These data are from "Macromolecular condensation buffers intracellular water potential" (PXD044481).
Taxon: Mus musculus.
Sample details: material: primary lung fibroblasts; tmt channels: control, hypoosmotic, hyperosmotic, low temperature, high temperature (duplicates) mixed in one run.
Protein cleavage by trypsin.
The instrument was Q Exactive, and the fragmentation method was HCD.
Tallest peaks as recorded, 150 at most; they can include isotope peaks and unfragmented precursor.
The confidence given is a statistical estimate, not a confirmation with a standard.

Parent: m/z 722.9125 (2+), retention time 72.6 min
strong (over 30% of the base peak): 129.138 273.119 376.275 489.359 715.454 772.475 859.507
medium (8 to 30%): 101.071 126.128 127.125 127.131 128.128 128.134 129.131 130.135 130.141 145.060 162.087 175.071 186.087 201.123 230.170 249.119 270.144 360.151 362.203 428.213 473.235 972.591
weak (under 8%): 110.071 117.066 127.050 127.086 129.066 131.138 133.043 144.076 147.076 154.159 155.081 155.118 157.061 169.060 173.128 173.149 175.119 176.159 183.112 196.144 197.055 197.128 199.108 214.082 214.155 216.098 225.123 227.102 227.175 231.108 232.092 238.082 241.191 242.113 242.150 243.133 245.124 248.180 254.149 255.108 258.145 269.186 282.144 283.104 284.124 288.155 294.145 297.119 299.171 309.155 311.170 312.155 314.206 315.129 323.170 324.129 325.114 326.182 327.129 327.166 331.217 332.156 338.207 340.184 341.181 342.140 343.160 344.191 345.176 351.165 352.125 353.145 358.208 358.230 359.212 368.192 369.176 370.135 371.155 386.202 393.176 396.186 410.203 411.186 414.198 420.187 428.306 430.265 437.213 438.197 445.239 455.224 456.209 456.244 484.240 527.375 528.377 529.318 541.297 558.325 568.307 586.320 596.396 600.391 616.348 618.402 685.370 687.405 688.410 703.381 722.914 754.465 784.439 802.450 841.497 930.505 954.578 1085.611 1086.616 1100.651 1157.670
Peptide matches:
1. LSSGQISGPEIK(tmt) (confident, 99%)
Theoretical neutral mass: 1443.8136 Da; Precursor error: -2.2 ppm; Organism: Mus musculus; Order not fixed by the main ion series: L1-S2
Matched peaks:
859.507 → y6
376.275 → y1
772.475 → y5
715.454 → y4
489.359 → y2
129.138 → reporter
273.119 → internal SGQ
230.170 → tag ion
130.135 → reporter
127.131 → reporter
972.591 → y7
186.087 → internal GQ
101.071 → imm Q
360.151 → internal SSGQ
128.134 → reporter
128.128 → reporter
129.131 → reporter
127.125 → reporter
473.235 → b5
126.128 → reporter
201.123 → b2
175.071 → internal SS
145.060 → internal SG
270.144 → b3-H2O
130.141 → reporter
841.497 → y6-H2O
455.224 → b5-H2O
173.128 → a2
618.402 → y3
227.102 → internal PE
255.108 → internal SGQ-H2O
722.914 → precursor 2+
371.155 → internal SGPE
183.112 → b2-H2O
386.202 → internal SGQI
456.209 → b5-NH3
299.171 → internal GQI
131.138 → reporter
214.155 → internal QI-CO
214.082 → internal SSG-H2O
327.166 → b4-H2O
284.124 → internal GPE
445.239 → a5
242.150 → internal QI
225.123 → internal EI-H2O
243.133 → internal EI
600.391 → y3-H2O
345.176 → b4
147.076 → internal SS-CO
155.081 → internal GP
558.325 → a6
954.578 → y7-H2O
117.066 → internal SG-CO
1157.670 → y9
754.465 → y5-H2O
288.155 → b3
199.108 → internal PE-CO
340.184 → internal PEI
232.092 → internal SSG
127.086 → internal GP-CO
258.145 → internal ISG
568.307 → b6-H2O
586.320 → b6
1100.651 → y8
242.113 → internal SGP
157.061 → internal SS-H2O
127.050 → internal SG-H2O